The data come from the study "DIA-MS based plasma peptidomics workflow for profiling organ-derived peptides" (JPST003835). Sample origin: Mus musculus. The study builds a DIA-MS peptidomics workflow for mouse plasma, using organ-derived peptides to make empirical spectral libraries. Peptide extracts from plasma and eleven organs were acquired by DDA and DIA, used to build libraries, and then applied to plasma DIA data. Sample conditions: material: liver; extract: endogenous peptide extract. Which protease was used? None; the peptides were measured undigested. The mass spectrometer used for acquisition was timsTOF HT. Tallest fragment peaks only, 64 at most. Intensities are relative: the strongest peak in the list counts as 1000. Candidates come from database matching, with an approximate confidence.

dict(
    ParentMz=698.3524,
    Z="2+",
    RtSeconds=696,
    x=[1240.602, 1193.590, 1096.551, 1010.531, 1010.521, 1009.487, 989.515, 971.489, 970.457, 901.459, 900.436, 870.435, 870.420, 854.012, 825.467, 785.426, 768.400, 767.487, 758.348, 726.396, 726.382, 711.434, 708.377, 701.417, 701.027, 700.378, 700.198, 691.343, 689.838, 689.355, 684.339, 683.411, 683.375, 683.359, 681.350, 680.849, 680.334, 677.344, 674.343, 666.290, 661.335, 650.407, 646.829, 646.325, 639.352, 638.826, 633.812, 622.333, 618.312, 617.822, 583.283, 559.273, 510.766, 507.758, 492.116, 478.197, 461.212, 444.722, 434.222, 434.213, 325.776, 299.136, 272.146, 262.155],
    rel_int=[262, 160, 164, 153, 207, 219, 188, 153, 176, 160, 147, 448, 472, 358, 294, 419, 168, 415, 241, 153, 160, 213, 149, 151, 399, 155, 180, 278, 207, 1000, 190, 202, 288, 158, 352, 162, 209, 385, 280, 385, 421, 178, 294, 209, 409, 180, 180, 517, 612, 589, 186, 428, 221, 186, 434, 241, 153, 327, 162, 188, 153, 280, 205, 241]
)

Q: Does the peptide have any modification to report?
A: No modifications to list.

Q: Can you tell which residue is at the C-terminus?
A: Arginine (R)

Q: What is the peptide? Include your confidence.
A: SGPGARISSSSFSR
Estimated probability: 99%

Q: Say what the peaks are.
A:
y2+: 262.155
b4+: 299.136
b12-NH3++: 559.273
y5+: 583.283
y12-NH3++: 617.822
b7-NH3+: 622.333
b7+: 639.352
y13-NH3++: 646.325
y13-NH3++ 13C: 646.829
parent-H2O++: 689.355
parent-NH3++: 689.838
b8-H2O+: 708.377
b8+: 726.396
y8+: 870.435
b10+: 900.436
b11-NH3+: 970.457
y9-NH3+: 1009.487